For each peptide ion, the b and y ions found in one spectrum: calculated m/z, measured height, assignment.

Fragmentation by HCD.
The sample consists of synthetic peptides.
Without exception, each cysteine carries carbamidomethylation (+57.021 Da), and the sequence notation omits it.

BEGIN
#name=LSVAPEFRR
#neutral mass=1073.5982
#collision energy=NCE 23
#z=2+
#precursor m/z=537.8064
n               m/z (Th)        Relative [%]    Annotation
1               175.119         94              y1
2               201.123         32              b2
3               300.192         30              b3
4               352.696         50              y5^2
5               371.229         38              b4
6               388.214         48              y6^2
7               437.748         41              y7^2
8               478.288         31              y3
9               481.264         53              y8^2
10              597.324         32              b6
11              704.384         100             y5
12              900.494         33              b8
END

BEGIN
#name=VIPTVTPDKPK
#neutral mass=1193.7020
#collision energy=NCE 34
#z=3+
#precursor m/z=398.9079
n               m/z (Th)        Relative [%]    Annotation
1               147.113         12              y1
2               213.160         28              b2
3               244.166         71              y2
4               292.674         20              y5^2
5               343.198         6               y6^2
6               372.261         39              y3
7               487.287         14              y4
8               491.782         8               y9^2
9               584.340         100             y5
10              685.388         57              y6
11              784.456         33              y7
12              885.504         41              y8
END

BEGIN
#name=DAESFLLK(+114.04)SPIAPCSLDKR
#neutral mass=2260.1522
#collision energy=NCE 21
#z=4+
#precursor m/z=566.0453
n               m/z (Th)        Relative [%]    Annotation
1               187.071         20              b2
2               303.214         6               y2
3               316.114         11              b3
4               386.210         24              y10^3
5               403.146         5               b4
6               415.220         9               y11^3
7               438.224         10              y7^2
8               473.742         9               y8^2
9               495.933         28              y12^3
10              509.764         12              b8^2
11              530.284         8               y9^2
12              533.628         16              y13^3
13              550.214         3               b5
14              553.280         10              b9^2
15              571.322         17              y14^3
16              578.811         100             y10^2
17              620.345         14              y15^3
18              622.327         63              y11^2
19              649.356         39              y16^3
20              663.298         11              b6
21              692.370         50              y17^3
22              716.049         3               y18^3
23              743.396         11              y12^2
24              776.383         13              b7
25              799.938         8               y13^2
26              856.480         4               y14^2
27              875.440         7               y7
28              946.477         2               y8
29              1018.520        4               b8
30              1105.552        5               b9
END

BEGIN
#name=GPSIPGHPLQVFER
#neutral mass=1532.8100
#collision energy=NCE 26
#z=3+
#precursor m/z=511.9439
n               m/z (Th)        Relative [%]    Annotation
1               155.081         8               b2
2               175.119         1               y1
3               242.114         11              b3
4               355.198         3               b4
5               444.751         4               y7^2
6               451.230         2               y3
7               513.280         8               y8^2
8               541.791         2               y9^2
9               542.301         2               b11^2
10              550.298         1               y4
11              590.317         100             y10^2
12              646.859         8               y11^2
13              678.357         3               y5
14              690.375         16              y12^2
15              791.441         1               y6
16              888.494         24              y7
17              1179.627        1               y10
END

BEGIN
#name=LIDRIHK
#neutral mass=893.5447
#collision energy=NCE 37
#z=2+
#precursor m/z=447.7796
n               m/z (Th)        Relative [%]    Annotation
1               147.113         42              y1
2               227.175         13              b2
3               249.655         2               b4^2
4               277.182         2               y4^2
5               284.172         22              y2
6               334.696         1               y5^2
7               342.202         4               b3
8               374.727         3               b6^2
9               391.238         10              y6^2
10              397.256         6               y3
11              498.303         94              b4
12              553.357         25              y4
13              611.388         22              b5
14              668.384         100             y5
15              748.446         31              b6
16              781.468         68              y6
END

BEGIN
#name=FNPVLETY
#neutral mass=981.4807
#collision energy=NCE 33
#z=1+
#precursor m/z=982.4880
n               m/z (Th)        Relative [%]    Annotation
1               182.081         6               y1
2               262.119         100             b2
3               283.129         17              y2
4               359.171         31              b3
5               458.240         19              b4
6               571.324         5               b5
7               721.377         8               y6
END